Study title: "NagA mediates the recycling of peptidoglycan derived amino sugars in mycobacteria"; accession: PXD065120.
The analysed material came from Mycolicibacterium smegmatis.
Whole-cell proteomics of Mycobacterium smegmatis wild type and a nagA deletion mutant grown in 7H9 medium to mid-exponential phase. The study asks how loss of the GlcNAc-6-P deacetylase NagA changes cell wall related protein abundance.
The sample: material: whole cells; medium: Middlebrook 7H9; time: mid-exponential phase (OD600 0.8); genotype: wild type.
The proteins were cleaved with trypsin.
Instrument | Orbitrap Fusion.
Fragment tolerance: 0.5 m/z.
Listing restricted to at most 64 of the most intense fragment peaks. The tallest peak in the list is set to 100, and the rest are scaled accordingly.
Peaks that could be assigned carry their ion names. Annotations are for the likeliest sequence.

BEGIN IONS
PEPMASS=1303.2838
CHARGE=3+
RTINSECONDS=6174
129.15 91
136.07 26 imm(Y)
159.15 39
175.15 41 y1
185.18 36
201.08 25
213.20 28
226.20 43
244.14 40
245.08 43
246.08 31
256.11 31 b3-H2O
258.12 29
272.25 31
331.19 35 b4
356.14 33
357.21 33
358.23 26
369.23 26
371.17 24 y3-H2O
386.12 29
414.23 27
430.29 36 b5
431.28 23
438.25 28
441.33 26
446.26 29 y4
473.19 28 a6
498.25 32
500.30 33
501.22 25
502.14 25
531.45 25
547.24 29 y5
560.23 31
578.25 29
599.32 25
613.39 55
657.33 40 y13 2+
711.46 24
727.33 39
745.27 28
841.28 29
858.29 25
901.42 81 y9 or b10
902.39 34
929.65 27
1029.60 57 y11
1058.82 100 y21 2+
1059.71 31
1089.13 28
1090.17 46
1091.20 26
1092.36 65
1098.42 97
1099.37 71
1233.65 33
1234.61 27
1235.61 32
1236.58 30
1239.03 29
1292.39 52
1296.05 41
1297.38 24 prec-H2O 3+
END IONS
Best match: DSAGVASLISDAYRVDGDPSGVFVTDHFGAPGAETGVDR
Probability correct: 0.90
Molecular formula: C168H255N47O61; Theoretical neutral mass: 3906.8297 Da; Error: -0.0 ppm; Share of listed intensity explained: 25%; From protein: asparagine synthase (glutamine-hydrolyzing) (MSMEI_2532, I7FBU9); Species: Mycolicibacterium smegmatis; Observed mass: 3906.830 Da; Order not shown by the fragments: D1-G4, A6-D18, P19-D26, H27-F28, G29-E34, G36-D38